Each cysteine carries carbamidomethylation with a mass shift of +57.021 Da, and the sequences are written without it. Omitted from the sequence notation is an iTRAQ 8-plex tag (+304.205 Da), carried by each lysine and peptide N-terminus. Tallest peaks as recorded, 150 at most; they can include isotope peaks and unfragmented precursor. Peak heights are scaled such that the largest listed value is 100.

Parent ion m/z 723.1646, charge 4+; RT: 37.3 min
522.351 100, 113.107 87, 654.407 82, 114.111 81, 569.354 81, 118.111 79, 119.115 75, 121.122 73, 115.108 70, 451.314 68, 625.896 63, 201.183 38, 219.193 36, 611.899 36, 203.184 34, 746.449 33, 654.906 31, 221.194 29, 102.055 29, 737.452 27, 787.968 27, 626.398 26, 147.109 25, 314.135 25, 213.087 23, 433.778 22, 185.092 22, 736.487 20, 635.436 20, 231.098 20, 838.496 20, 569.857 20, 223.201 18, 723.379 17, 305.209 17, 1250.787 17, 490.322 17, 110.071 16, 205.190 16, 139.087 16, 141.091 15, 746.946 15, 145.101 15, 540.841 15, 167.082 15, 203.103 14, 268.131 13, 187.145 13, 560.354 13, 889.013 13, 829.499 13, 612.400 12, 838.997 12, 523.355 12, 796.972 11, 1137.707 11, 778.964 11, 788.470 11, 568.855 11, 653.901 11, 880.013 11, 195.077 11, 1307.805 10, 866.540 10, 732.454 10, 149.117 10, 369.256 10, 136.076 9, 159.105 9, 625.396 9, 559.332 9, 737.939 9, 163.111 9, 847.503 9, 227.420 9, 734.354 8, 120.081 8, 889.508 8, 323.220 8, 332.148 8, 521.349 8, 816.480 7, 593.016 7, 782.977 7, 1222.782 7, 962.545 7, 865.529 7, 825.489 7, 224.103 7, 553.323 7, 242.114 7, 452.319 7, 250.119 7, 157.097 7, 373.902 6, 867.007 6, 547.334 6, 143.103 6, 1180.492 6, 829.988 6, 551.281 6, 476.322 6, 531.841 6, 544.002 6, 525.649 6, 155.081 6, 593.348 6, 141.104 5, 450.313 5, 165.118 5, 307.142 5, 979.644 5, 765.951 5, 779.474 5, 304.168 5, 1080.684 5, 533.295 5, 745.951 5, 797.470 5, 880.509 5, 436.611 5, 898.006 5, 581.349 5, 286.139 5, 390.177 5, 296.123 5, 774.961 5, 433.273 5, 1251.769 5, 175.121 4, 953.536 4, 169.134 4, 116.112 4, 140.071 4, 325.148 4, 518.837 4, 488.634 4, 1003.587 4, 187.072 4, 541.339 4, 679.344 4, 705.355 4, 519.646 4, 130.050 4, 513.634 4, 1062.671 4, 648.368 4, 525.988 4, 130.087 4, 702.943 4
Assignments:
mz,ion
102.055,E immonium
113.107,tag reporter
114.111,tag reporter
115.108,tag reporter
116.112,tag reporter
118.111,tag reporter
119.115,tag reporter
121.122,tag reporter
155.081,internal GP
157.097,internal PS-CO
167.082,internal PS-H2O
185.092,internal PS
203.103,internal TT
213.087,internal TE-H2O
224.103,internal GPS-H2O
231.098,internal TE
242.114,internal GPS
286.139,internal PST
305.209,tag ion
369.256,b1²⁺
433.273,y5²⁺
433.778,b2²⁺
451.314,y1
452.319,y1 M+1
490.322,b3²⁺
522.351,y2
523.355,y2 M+1
531.841,b4-H2O²⁺
540.841,b4²⁺
541.339,b4²⁺ M+1
560.354,b5-H2O²⁺
569.354,b5²⁺
569.857,b5²⁺ M+1
625.896,b6²⁺
626.398,b6²⁺ M+1
635.436,y3
654.407,b7²⁺
654.906,b7²⁺ M+1
702.943,b8²⁺
736.487,y4
737.452,b9-H2O²⁺
737.939,b9-NH3²⁺
746.449,b9²⁺
746.946,b9²⁺ M+1
787.968,b10-H2O²⁺
788.470,b10-H2O²⁺ M+1
796.972,b10²⁺
797.470,b10²⁺ M+1
838.496,b11-H2O²⁺
838.997,b11-H2O²⁺ M+1
847.503,b11²⁺
865.529,y5
866.540,b2
889.013,b12-H2O²⁺
889.508,b12-H2O²⁺ M+1
898.006,b12²⁺
953.536,b13-H2O²⁺
962.545,b13²⁺
979.644,b3
1062.671,b4-H2O
1080.684,b4
1137.707,b5
1250.787,b6
1307.805,b7
Possible sequences:
1. KEITGIGPSTTTETETIAK - 99%
Mods: only the fixed ones; Elemental formula: C105[13C]21H217N30[15N]3O42; Share of listed intensity explained: 65%

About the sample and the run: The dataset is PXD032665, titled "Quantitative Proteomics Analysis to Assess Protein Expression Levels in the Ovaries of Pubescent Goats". The sample is from Capra hircus. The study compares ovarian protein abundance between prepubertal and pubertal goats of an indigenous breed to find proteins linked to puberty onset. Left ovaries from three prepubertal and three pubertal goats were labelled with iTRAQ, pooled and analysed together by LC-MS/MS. Experimental condition: strain: Anhui white goat; material: ovary; itraq mix: prepubertal and pubertal ovaries. The protease used was trypsin. Spectra were acquired on Q Exactive HF.